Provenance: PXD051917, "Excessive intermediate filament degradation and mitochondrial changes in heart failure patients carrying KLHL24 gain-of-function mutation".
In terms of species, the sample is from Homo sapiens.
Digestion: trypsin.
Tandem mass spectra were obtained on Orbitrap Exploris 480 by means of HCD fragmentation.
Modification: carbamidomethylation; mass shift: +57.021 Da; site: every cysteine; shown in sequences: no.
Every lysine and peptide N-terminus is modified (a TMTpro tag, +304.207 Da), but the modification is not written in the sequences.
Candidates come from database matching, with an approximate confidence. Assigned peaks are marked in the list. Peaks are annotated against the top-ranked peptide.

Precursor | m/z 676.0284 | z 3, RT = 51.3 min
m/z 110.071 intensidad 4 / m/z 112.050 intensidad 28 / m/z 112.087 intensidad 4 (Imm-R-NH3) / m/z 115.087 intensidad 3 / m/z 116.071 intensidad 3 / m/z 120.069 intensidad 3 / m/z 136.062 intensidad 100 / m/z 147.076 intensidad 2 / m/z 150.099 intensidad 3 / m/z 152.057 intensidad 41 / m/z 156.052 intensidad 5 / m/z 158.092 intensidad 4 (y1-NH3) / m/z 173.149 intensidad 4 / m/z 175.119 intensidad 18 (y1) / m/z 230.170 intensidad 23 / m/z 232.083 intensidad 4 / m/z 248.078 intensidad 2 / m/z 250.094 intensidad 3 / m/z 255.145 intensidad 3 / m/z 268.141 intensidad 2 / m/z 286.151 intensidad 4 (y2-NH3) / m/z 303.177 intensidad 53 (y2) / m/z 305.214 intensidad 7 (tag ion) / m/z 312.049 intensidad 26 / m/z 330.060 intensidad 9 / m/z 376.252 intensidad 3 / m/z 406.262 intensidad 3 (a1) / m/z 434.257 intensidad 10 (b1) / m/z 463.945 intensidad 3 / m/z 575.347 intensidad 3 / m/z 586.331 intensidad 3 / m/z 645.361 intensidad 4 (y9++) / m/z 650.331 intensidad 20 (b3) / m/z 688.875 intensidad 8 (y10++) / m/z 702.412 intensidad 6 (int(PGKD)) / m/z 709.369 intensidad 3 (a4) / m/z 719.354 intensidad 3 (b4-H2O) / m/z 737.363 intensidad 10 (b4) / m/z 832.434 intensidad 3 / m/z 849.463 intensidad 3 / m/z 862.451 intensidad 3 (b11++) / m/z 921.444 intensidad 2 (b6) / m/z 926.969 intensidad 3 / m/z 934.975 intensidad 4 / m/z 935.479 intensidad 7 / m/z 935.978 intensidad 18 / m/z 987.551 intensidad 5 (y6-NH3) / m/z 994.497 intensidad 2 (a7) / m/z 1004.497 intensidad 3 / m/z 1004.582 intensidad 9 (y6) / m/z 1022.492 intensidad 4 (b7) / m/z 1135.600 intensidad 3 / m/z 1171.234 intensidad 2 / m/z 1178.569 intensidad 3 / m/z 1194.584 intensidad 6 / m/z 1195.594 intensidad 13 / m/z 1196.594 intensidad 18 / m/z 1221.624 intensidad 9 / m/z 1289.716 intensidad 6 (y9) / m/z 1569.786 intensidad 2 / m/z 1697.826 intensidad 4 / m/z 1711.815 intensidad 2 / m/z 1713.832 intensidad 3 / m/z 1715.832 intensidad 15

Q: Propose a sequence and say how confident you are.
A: ETDSPSTPGKDQR [high, 99%]